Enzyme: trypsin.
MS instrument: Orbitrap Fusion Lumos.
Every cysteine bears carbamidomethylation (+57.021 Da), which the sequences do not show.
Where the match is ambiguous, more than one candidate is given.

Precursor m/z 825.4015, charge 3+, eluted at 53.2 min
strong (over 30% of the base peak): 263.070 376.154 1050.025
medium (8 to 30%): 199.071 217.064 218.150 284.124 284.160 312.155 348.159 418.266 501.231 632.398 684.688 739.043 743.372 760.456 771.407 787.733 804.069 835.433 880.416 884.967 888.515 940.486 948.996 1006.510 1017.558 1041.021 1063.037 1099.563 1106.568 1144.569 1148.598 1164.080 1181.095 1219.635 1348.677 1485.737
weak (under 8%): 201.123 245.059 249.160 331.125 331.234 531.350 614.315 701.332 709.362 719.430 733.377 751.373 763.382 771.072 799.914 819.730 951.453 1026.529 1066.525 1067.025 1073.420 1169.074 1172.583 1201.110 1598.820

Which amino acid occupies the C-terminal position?
K = lysine.

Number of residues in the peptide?
Length: 22 residues.

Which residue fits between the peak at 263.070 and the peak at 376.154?
Spacing 113.084 -> leucine or isoleucine (L/I), residue mass 113.084.

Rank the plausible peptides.
M(ox)DISDQVAIHEAMEQQTISIAK
P(correct): 99%

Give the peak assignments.
199.071 → b2-CH4SO
201.123 → y2-NH3
218.150 → y2
245.059 → b2-H2O
263.070 → b2
312.155 → b3-CH4SO
331.125 → int(SDQ)
331.234 → y3
348.159 → a3
376.154 → b3
418.266 → y4
531.350 → y5
632.398 → y6
743.372 → y13++
760.456 → y7
799.914 → y14++
804.069 → precursor-CH4SO+++
819.730 → precursor-NH3+++
835.433 → y15++
884.967 → y16++
888.515 → y8
940.486 → y17-NH3++
948.996 → y17++
1006.510 → y18++
1017.558 → y9
1041.021 → y19-H2O++
1050.025 → y19++
1106.568 → y20++
1148.598 → y10
1164.080 → y21++
1219.635 → y11
1348.677 → y12
1485.737 → y13
1598.820 → y14

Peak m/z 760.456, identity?
The ion y7 gives the peak at m/z 760.456; it corresponds to the last 7 residues (QTISIAK), charge 1+.

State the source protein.
DNA replication licensing factor MCM6 (MCM6, P53091), residues 644 to 665.